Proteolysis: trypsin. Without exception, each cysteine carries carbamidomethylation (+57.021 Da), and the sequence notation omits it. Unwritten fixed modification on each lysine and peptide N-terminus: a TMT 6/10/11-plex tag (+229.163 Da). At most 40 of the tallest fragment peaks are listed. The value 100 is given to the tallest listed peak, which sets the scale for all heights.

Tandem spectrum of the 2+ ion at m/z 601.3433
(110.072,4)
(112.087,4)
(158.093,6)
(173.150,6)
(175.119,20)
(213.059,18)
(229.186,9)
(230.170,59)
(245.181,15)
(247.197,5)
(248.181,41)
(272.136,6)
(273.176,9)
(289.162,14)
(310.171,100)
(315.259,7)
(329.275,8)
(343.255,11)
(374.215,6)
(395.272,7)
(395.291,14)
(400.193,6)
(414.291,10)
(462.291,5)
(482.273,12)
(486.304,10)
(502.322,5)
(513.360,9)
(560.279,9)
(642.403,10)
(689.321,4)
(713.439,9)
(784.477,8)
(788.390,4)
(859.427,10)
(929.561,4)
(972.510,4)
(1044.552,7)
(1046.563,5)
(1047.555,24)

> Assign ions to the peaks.
112.087 = imm R-NH3, 158.093 = y1-NH3, 175.119 = y1, 230.170 = whole tag, 272.136 = y2-NH3, 289.162 = y2, 315.259 = a1, 343.255 = b1, 400.193 = y3-H2O, 414.291 = b2, 513.360 = b3, 560.279 = y5, 642.403 = b4, 689.321 = y6, 713.439 = b5, 784.477 = b6, 788.390 = y7, 859.427 = y8

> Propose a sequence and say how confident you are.
- LAVEAAENR (0.99)